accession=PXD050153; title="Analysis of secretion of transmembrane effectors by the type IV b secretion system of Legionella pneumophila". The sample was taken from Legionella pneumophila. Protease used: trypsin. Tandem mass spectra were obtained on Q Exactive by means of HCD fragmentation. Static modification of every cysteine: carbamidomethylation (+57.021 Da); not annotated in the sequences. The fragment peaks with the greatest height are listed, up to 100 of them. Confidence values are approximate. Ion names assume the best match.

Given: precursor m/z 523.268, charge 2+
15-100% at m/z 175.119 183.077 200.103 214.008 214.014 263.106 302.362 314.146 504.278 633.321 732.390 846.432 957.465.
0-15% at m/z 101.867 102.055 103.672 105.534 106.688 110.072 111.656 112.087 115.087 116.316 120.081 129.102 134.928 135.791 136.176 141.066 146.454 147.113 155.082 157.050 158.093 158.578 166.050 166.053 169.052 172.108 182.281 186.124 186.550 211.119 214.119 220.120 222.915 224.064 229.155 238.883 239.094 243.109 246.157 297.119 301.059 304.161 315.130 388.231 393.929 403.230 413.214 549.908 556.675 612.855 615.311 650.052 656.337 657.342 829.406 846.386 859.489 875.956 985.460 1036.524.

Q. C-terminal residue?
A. It is arginine (R).

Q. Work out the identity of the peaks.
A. 175.119 [y1 +R], 304.161 [y2 +E], 403.230 [y3 +V], 504.278 [y4 +T], 633.321 [y5 +E], 732.390 [y6 +V], 846.432 [y7 +N], 200.103 [b2 +AQ], 314.146 [b3 +N], 413.214 [b4 +V], 158.093 [y1-NH3], 615.311 [y5-H2O], 829.406 [y7-NH3], 957.465 [y8-NH3], 183.077 [b2-NH3], 297.119 [b3-NH3], 172.108 [a2], 186.124 [int(NV-CO)], 214.119 [int(NV)], 243.109 [int(QN)], 102.055 [immonium E], 112.087 [immonium R-NH3]

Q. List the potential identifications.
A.
1) AQNVETVER [99%]